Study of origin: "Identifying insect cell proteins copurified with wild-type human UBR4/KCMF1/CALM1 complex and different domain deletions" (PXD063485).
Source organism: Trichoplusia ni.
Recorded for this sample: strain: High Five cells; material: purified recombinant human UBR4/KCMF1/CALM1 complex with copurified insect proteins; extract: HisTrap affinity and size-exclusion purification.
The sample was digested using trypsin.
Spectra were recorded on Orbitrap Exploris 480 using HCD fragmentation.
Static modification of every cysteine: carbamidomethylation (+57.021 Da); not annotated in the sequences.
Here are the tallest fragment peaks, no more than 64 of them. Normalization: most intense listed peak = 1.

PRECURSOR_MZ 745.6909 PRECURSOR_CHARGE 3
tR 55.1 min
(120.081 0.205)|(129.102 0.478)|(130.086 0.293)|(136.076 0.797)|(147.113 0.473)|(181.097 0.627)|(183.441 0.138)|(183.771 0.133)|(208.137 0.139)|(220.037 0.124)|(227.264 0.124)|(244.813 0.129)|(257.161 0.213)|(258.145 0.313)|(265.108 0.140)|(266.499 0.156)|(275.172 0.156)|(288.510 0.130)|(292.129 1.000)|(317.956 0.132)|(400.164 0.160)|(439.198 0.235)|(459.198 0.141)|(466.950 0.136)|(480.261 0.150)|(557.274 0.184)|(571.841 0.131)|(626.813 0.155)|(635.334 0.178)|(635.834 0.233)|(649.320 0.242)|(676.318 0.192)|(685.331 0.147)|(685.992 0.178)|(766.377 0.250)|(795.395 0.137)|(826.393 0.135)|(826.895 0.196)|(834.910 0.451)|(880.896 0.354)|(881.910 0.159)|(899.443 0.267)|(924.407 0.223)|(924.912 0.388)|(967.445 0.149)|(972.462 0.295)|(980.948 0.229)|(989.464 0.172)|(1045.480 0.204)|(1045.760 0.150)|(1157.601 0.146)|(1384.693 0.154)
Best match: YQFQHFDNPSARPGDSLQK - high, 99%
Modified residues: none | Formula: C99H143N29O31 | Precursor mass error: +0.2 ppm | Share of listed intensity explained: 61% | Bonds covered: 10 of 18 | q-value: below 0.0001 | Protein: Mediator of RNA polymerase II transcription subunit 1 (LOC113498586, A0A7E5W2F2) | Protein's organism: Trichoplusia ni | Order taken from the database: Y1-Q2, N8-D15
Assignments:
(120.081 0.205) (Imm-F)|(129.102 0.478) (y1-18)|(130.086 0.293) (y1-17)|(136.076 0.797) (Imm-Y)|(147.113 0.473) (y1)|(181.097 0.627) (none)|(183.441 0.138) (none)|(183.771 0.133) (none)|(208.137 0.139) (none)|(220.037 0.124) (none)|(227.264 0.124) (none)|(244.813 0.129) (none)|(257.161 0.213) (y2-18)|(258.145 0.313) (y2-17)|(265.108 0.140) (none)|(266.499 0.156) (none)|(275.172 0.156) (y2)|(288.510 0.130) (none)|(292.129 1.000) (b2)|(317.956 0.132) (none)|(400.164 0.160) (HFD internal)|(439.198 0.235) (b3)|(459.198 0.141) (none)|(466.950 0.136) (none)|(480.261 0.150) (none)|(557.274 0.184) (none)|(571.841 0.131) (none)|(626.813 0.155) (y12-17^2)|(635.334 0.178) (y12^2)|(635.834 0.233) (y12^2 iso1)|(649.320 0.242) (none)|(676.318 0.192) (none)|(685.331 0.147) (none)|(685.992 0.178) (none)|(766.377 0.250) (y14^2)|(795.395 0.137) (none)|(826.393 0.135) (y15-17^2)|(826.895 0.196) (y15-17^2 iso1)|(834.910 0.451) (y15^2)|(880.896 0.354) (b15^2)|(881.910 0.159) (none)|(899.443 0.267) (none)|(924.407 0.223) (b16^2)|(924.912 0.388) (b16^2 iso1)|(967.445 0.149) (none)|(972.462 0.295) (y17^2)|(980.948 0.229) (b17^2)|(989.464 0.172) (none)|(1045.480 0.204) (none)|(1045.760 0.150) (none)|(1157.601 0.146) (none)|(1384.693 0.154) (y13)